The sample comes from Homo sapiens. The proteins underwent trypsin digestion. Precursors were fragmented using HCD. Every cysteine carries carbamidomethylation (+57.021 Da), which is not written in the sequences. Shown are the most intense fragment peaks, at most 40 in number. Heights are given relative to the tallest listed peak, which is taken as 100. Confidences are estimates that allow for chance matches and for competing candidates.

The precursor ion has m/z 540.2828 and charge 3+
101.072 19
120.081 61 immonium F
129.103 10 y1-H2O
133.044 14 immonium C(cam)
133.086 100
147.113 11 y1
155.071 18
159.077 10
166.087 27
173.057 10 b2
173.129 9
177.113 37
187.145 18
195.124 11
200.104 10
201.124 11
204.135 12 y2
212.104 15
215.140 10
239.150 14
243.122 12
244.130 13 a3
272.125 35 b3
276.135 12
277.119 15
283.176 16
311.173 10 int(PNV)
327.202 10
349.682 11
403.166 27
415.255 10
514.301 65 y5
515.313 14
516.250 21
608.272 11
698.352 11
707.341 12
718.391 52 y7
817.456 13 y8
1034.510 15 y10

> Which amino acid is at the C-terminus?
Lysine, symbol K.

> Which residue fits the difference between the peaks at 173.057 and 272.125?
Observed difference: 99.068. Matching residue: valine (V). Residue mass: 99.068.

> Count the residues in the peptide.
The peptide has 16 residues.

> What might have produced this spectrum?
DGVVTIGCVGFPNVGK
How sure: 99%

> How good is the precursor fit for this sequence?
The expected m/z is 540.2801, making the error +5.0 ppm.